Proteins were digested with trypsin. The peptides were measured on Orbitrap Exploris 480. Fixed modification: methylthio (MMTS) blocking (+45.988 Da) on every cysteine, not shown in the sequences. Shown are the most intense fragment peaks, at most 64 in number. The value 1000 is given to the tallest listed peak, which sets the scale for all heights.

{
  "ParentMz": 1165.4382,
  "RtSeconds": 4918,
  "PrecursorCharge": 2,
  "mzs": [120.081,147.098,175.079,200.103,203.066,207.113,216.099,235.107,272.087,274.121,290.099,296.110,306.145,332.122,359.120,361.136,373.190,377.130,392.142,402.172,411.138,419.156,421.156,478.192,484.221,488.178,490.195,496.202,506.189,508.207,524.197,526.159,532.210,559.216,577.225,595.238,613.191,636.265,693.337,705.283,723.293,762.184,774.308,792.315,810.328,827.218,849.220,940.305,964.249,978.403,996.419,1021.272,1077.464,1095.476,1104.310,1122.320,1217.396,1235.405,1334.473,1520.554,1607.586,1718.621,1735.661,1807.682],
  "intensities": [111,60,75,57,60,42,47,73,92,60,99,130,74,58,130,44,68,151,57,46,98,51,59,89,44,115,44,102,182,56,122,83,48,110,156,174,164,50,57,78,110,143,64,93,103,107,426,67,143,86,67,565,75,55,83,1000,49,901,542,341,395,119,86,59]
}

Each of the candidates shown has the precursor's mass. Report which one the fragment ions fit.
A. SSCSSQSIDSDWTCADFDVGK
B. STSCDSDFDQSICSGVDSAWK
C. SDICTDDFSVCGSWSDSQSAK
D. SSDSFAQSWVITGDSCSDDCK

Choice D (SSDSFAQSWVITGDSCSDDCK). b and y ion matches: 0 for A, 0 for B, 1 for C and 22 for D.

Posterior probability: 0.99
Fragment annotation: 120.081 F immonium; 200.103 int. AQ; 203.066 int. SD; 207.113 int. SF-CO; 216.099 int. QS; 235.107 int. SF; 272.087 b3-H2O; 274.121 int. SW; 290.099 b3; 296.110 y2; 306.145 int. SFA; 359.120 b4-H2O; 361.136 int. TGDS; 373.190 int. SWV; 377.130 b4; 411.138 y3; 496.202 a5; 506.189 b5-H2O; 524.197 b5; 526.159 y4; 577.225 b6-H2O; 595.238 b6; 613.191 y5; 705.283 b7-H2O; 723.293 b7; 762.184 y6; 792.315 b8-H2O; 810.328 b8; 849.220 y7; 964.249 y8; 978.403 b9-H2O; 996.419 b9; 1021.272 y9; 1077.464 b10-H2O; 1095.476 b10; 1104.310 y10-H2O; 1122.320 y10; 1217.396 y11-H2O; 1235.405 y11; 1334.473 y12; 1520.554 y13; 1607.586 y14; 1718.621 y15-NH3; 1735.661 y15